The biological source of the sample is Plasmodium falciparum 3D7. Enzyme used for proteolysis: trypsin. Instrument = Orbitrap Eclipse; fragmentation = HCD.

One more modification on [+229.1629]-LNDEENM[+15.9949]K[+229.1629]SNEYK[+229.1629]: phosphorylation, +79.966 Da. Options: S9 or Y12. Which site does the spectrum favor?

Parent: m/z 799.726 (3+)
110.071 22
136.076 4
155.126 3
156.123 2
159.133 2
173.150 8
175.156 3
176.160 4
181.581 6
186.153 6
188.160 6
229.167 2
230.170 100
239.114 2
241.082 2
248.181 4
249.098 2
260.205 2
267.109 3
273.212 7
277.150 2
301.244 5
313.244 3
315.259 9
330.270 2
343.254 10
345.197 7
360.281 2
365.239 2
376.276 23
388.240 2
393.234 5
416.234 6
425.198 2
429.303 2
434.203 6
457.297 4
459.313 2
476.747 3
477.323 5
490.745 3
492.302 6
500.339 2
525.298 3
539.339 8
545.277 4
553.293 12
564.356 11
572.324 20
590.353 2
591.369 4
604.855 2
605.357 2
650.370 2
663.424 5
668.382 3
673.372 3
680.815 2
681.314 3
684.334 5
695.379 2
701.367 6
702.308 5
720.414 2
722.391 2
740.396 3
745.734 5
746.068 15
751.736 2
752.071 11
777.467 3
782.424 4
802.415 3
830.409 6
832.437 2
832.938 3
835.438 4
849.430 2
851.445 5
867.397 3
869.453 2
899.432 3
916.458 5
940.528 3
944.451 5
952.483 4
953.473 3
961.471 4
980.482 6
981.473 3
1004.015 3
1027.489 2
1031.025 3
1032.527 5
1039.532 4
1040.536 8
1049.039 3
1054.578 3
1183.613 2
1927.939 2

The modified site is S9, giving [+229.1629]-LNDEENM[+15.9949]K[+229.1629]S[+79.9663]NEYK[+229.1629]. Compatible with y2 at 539.339, y3 at 668.382 and y4 at 782.424: S9. Not compatible: Y12.

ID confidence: 99%
Matched peaks:
mz,ion
376.276,y1
539.339,y2
668.382,y3
782.424,y4
343.254,b1
457.297,b2
572.324,b3
701.367,b4
830.409,b5
944.451,b6
650.370,y3-H2O
851.445,y5-H3PO4
604.855,y6-H3PO4^2
684.334,b4-NH3
1027.489,b7-CH4SO
315.259,a1
429.303,a2
673.372,a4
802.415,a5
916.458,a6
136.076,immonium Y
230.170,intact tag
605.357,y6-H3PO4^2 iso1